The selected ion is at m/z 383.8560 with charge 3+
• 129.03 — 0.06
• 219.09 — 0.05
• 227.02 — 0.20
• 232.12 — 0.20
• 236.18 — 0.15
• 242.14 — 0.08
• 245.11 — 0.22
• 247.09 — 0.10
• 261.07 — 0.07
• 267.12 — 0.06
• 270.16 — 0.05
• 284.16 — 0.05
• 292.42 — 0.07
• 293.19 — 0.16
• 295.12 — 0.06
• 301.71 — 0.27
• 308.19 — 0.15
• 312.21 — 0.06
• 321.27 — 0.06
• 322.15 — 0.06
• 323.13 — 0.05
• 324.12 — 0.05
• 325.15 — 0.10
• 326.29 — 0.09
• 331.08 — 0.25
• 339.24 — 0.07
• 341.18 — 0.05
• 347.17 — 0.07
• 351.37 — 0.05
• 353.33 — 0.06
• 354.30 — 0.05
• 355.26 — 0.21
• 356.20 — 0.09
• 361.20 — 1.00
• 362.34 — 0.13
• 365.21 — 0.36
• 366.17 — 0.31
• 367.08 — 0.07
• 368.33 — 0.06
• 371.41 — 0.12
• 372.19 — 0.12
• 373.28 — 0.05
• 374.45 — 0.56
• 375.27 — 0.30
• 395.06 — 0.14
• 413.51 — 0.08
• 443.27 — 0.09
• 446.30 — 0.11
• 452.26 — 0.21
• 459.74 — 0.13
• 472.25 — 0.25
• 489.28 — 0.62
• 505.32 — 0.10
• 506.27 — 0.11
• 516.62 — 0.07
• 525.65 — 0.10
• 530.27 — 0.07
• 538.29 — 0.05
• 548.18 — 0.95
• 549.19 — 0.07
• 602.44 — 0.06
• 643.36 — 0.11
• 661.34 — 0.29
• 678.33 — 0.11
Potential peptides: {"VFDGELQEGR": 0.99}
Modified residues: none
Elemental formula: C49H76N14O18
Explained intensity: 49%
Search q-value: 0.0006
Measured neutral mass: 1148.546 Da
Order taken from the database: D3-E5, G9-R10
Fragment annotation:
• 129.03 — 0.06 (?)
• 219.09 — 0.05 (a2+)
• 227.02 — 0.20 (?)
• 232.12 — 0.20 (y2+)
• 236.18 — 0.15 (?)
• 242.14 — 0.08 (?)
• 245.11 — 0.22 (y4++)
• 247.09 — 0.10 (b2+)
• 261.07 — 0.07 (?)
• 267.12 — 0.06 (?)
• 270.16 — 0.05 (?)
• 284.16 — 0.05 (?)
• 292.42 — 0.07 (?)
• 293.19 — 0.16 (?)
• 295.12 — 0.06 (?)
• 301.71 — 0.27 (y5++)
• 308.19 — 0.15 (?)
• 312.21 — 0.06 (?)
• 321.27 — 0.06 (?)
• 322.15 — 0.06 (?)
• 323.13 — 0.05 (?)
• 324.12 — 0.05 (?)
• 325.15 — 0.10 (?)
• 326.29 — 0.09 (?)
• 331.08 — 0.25 (?)
• 339.24 — 0.07 (?)
• 341.18 — 0.05 (?)
• 347.17 — 0.07 (?)
• 351.37 — 0.05 (?)
• 353.33 — 0.06 (?)
• 354.30 — 0.05 (?)
• 355.26 — 0.21 (?)
• 356.20 — 0.09 (?)
• 361.20 — 1.00 (y3+)
• 362.34 — 0.13 (y3+ M+1)
• 365.21 — 0.36 (?)
• 366.17 — 0.31 (?)
• 367.08 — 0.07 (?)
• 368.33 — 0.06 (?)
• 371.41 — 0.12 (?)
• 372.19 — 0.12 (?)
• 373.28 — 0.05 (?)
• 374.45 — 0.56 (?)
• 375.27 — 0.30 (?)
• 395.06 — 0.14 (y7++ or b7++)
• 413.51 — 0.08 (?)
• 443.27 — 0.09 (?)
• 446.30 — 0.11 (?)
• 452.26 — 0.21 (y8++)
• 459.74 — 0.13 (b8++)
• 472.25 — 0.25 (y4-NH3+)
• 489.28 — 0.62 (y4+)
• 505.32 — 0.10 (?)
• 506.27 — 0.11 (?)
• 516.62 — 0.07 (?)
• 525.65 — 0.10 (y9++)
• 530.27 — 0.07 (b5-H2O+)
• 538.29 — 0.05 (?)
• 548.18 — 0.95 (b5+)
• 549.19 — 0.07 (b5+ M+1)
• 602.44 — 0.06 (y5+)
• 643.36 — 0.11 (b6-H2O+)
• 661.34 — 0.29 (b6+)
• 678.33 — 0.11 (?)

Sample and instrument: Proteins were digested with trypsin. Instrument = LTQ Orbitrap Velos; fragmentation = CID. Expect fragment mass errors of up to 0.5 m/z.